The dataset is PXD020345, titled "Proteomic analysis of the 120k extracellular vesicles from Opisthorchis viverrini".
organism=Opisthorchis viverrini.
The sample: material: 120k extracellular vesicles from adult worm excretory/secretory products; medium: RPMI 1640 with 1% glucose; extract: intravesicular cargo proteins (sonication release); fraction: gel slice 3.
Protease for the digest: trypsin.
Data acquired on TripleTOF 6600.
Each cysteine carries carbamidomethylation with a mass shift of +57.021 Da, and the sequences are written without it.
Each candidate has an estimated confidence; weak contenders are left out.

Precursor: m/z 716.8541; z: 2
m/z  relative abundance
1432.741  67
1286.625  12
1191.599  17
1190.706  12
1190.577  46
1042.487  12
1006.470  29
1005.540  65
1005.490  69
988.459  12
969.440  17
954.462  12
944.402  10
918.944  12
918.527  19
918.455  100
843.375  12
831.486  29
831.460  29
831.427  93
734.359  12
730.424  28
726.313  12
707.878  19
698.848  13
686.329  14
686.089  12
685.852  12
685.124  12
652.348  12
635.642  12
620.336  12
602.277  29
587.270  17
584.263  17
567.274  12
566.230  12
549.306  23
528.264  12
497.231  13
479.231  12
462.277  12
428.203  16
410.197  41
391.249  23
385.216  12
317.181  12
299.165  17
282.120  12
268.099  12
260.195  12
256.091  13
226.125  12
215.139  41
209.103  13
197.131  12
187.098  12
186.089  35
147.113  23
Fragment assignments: y1 147.113; int GQ 186.089; a2 215.139; y2 260.195; int LGQ 299.165; y3 391.249; b4-H2O 410.197; b4 428.203; y4 462.277; b5-H2O 497.231; y5 549.306; y11++ 567.274; b6-H2O 584.263; y12-NH3++ 587.270; b6 602.277; y6 620.336; y13++ 652.348; parent-H2O++ 707.878; y7 734.359; y8 831.427; y9 918.455; y10-NH3 988.459; y10 1005.490; b11 1042.487; y12 1190.577; y12 iso1 1191.599; b13 1286.625
Likeliest peptide: ELGQSSPNASAMIK
Conf.: high
Mods: none; Chemical formula: C59H101N17O22S; Bond coverage: 13 of 13; Protein: BAR domain-containing protein (T265_09265, A0A075A5N2); Protein positions: 56-69; Taxon: Opisthorchis viverrini; Residues the ladder does not order: none